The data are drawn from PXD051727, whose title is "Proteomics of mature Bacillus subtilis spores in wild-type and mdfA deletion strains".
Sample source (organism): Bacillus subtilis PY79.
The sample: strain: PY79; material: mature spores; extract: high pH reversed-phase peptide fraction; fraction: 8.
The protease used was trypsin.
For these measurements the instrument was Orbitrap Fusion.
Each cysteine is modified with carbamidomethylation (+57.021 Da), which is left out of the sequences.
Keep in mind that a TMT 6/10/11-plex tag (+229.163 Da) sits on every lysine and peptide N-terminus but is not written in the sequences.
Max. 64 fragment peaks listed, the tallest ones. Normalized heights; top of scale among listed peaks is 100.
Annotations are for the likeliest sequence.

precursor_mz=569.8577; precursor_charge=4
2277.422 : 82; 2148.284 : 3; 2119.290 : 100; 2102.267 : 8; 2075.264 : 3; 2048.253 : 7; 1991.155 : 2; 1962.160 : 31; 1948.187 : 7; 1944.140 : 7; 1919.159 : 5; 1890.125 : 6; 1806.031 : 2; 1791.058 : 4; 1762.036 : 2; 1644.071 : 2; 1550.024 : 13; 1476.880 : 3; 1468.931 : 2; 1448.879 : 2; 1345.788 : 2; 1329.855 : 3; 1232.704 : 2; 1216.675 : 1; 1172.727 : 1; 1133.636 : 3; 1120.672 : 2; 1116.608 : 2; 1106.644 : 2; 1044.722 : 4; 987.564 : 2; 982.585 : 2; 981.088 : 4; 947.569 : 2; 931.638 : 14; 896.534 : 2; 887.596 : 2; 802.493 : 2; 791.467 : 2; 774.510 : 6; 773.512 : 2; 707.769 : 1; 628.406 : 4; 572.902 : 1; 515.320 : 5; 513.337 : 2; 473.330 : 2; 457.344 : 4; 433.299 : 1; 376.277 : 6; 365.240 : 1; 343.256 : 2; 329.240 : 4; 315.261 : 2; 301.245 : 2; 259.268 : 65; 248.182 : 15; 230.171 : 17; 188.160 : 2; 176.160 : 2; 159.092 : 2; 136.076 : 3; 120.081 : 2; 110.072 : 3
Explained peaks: [(136.076, "immonium Y"), (159.092, "immonium W"), (230.171, "whole tag"), (301.245, "a1"), (329.240, "b1"), (376.277, "y1"), (515.320, "b2"), (628.406, "b3"), (791.467, "b4"), (931.638, "y4"), (947.569, "b5"), (987.564, "b6-NH3"), (1044.722, "y5"), (1116.608, "b7-NH3"), (1133.636, "b7"), (1232.704, "b8"), (1329.855, "y8"), (1345.788, "b9"), (1468.931, "y9-NH3"), (1948.187, "y12")]
Call: VWIYRGEVLPTKK
ID confidence: 90%
Molecular formula: C100[13C]12H181N22[15N]3O24 | Monoisotopic mass: 2275.4025 Da | Error: -0.4 ppm | Bonds covered: 9 of 12 | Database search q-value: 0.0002 | Protein match: Small ribosomal subunit protein uS3 (rpsC, P21465) | Organism: Bacillus subtilis | Measured neutral mass: 2275.402 Da